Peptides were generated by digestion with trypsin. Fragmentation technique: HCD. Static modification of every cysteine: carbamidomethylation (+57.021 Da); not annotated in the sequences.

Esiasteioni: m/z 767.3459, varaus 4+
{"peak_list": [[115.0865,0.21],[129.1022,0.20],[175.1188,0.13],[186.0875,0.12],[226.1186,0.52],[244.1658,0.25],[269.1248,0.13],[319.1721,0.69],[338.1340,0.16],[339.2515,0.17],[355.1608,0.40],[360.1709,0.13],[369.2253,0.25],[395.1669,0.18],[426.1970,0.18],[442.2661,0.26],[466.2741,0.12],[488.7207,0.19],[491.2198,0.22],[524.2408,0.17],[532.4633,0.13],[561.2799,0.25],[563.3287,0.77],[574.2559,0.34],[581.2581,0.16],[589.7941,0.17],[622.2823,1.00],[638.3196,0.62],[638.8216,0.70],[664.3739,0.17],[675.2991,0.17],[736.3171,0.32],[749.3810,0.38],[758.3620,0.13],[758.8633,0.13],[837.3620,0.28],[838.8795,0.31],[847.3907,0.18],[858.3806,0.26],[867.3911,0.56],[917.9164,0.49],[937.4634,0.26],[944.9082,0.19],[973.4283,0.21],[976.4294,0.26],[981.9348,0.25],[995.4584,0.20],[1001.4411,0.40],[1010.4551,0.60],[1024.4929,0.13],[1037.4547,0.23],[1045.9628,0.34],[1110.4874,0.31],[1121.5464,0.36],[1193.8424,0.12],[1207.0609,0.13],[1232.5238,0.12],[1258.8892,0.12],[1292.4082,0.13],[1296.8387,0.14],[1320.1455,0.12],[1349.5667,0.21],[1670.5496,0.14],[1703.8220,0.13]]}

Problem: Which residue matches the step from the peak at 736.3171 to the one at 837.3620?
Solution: The observed gap, 101.0449, agrees with the residue mass of threonine (T), 101.0477.

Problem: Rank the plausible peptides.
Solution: KQDSYPQEAGGATGGNRPASQETGSTGN[Deamidated]GSR
Confidence in the match: 99%

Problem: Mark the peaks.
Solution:
175.1188: y1
186.0875: AGG internal
226.1186: PQ internal
319.1721: y3
355.1608: b3-17
360.1709: b6^2+
426.1970: PQEA internal
488.7207: b8^2+
491.2198: y5
524.2408: b9^2+
574.2559: y6-18
581.2581: b11^2+
622.2823: b5
675.2991: y14^2+
736.3171: y8
837.3620: y9
838.8795: y17^2+
847.3907: b7
858.3806: y18-18^2+
867.3911: y18^2+
917.9164: y19^2+
944.9082: y20-17^2+
973.4283: y21-17^2+
976.4294: b8
981.9348: y21^2+
1001.4411: y22-18^2+
1010.4551: y22^2+
1037.4547: y23-17^2+
1045.9628: y23^2+
1110.4874: y24^2+

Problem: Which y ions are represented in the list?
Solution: y1, y3, y5, y8, y9, y14, y17, y18, y19, y21, y22, y23 and y24.

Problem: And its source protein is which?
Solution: Nipped-B-like protein (NIPBL, Q6KC79), residues 506 to 536.

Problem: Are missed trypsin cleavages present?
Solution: Yes, 1; the enzyme did not cut after K1.